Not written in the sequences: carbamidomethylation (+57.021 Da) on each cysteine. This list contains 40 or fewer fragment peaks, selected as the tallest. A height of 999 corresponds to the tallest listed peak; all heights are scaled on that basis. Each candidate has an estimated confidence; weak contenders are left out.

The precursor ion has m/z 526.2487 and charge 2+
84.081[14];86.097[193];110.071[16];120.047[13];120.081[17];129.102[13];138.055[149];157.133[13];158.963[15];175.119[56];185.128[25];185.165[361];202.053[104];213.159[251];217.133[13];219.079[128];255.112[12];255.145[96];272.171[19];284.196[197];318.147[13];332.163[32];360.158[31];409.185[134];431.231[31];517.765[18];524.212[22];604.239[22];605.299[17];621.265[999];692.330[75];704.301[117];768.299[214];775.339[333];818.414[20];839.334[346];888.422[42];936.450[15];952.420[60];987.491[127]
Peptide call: VLAM[+15.9949]PDAM[+31.9898]R (prob. 0.90)
Chemical formula: C42H74N12O15S2
Theoretical neutral mass: 1050.4838 Da
Intensity explained: 82%
Backbone bonds with an ion: 7 of 8
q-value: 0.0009
Protein match: Putative S-layer domain protein (NCAV_1577, A0A2K5ASX3)
Position in protein: 294-302
Taxon: Candidatus Nitrosocaldus
Measured neutral mass: 1050.483 Da
Order not fixed by the main ion series: A7-M8
Assignments: {"y_1": 175.119, "y_3": 409.185, "y_4": 524.212, "y_5": 621.265, "y_6": 768.299, "y_7": 839.334, "y_8": 952.420, "b_2": 213.159, "b_3": 284.196, "b_4": 431.231, "y_5-17": 604.239, "y_6-64": 704.301, "y_7-64": 775.339, "y_8-64": 888.422, "a_2": 185.165, "int(LA-28)": 157.133, "int(LA)": 185.128, "int(AM[+15.9949])": 219.079, "int(LAM[+15.9949])": 332.163, "imm(L/I)": 86.097}

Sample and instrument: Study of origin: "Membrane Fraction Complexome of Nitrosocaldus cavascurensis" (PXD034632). Source species: Candidatus Nitrosocaldus cavascurensis. The sample: material: cell membrane fraction; medium: freshwater medium with 1 mM ammonium chloride and 1 mM pyruvate; setting: bioreactor batch culture at 68 °C, pH 7.0; extract: n-dodecyl-beta-D-maltoside solubilized membrane proteins, blue-native PAGE gel bands. Protease: trypsin. The peptides were measured on Q Exactive HF. These are deconvoluted peaks, so an ion of higher charge, the precursor included, can appear at its 1+ m/z.